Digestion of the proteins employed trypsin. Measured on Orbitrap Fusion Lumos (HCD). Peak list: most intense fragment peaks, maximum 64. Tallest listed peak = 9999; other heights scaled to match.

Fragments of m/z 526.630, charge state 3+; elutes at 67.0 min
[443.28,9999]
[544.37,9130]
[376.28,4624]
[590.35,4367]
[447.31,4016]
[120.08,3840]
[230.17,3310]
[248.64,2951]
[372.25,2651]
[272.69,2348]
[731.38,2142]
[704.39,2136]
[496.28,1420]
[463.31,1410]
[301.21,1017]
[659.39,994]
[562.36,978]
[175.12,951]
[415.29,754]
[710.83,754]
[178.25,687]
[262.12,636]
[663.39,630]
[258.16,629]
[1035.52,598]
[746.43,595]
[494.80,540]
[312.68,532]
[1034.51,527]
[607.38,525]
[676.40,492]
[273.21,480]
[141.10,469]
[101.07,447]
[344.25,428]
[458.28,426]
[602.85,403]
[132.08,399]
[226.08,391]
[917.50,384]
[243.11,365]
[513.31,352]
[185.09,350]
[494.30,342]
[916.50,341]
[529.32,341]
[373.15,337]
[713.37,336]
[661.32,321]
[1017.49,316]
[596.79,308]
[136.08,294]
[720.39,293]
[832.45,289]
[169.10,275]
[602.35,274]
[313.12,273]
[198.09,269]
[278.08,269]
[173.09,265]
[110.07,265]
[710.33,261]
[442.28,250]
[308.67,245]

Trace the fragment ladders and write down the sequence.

Precursor at m/z 526.630 and 3+, hence neutral mass 1576.868 Da.

y ladder, starting at 19.018 for water plus a proton, read from the C-terminus:
y1 376.28: +357.26 = K(+229.16)
y2 447.31: +71.03 = A
y3 544.37: +97.06 = P
y4 659.39: +115.02 = D
y5 746.43: +87.04 = S
Gap between the last y ion and the whole peptide (MH+): 831.45 = a gap, left open

In the b series, reading runs from the N-terminus and begins at a proton (1.007):
b1 301.21: +300.20 = A with the terminal +229.16
b2 372.25: +71.04 = A
b3 443.28: +71.03 = A
b4 590.35: +147.07 = F
b5 704.39: +114.04 = N
b6 832.45: +128.06 = Q
b8 1034.51: +202.06 = a mass that would fit A + M, or D + S
The gap from the last b ion to the whole peptide (MH+, less water) is 525.35, which corresponds to a gap, left open

The matched peptide is (+229.16)-AAAFNQSDPAK(+229.16), calculated mass 1576.862 Da.

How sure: 0.99
Annotation:
| m/z | ion |
|---|---|
| 443.28 | b3 |
| 544.37 | y3 |
| 376.28 | y1 |
| 590.35 | b4 |
| 447.31 | y2 |
| 120.08 | imm. F |
| 230.17 | cleaved tag |
| 372.25 | b2 |
| 272.69 | y3^2 |
| 704.39 | b5 |
| 301.21 | b1 |
| 659.39 | y4 |
| 562.36 | a4 |
| 415.29 | a3 |
| 262.12 | int(FN) |
| 1035.52 | b8 M+1 |
| 746.43 | y5 |
| 1034.51 | b8 |
| 676.40 | a5 |
| 273.21 | a1 |
| 141.10 | int(PA-CO) |
| 101.07 | imm. Q |
| 344.25 | a2 |
| 243.11 | int(NQ) |
| 1017.49 | b8-NH3 |
| 832.45 | b6 |
| 169.10 | int(PA) |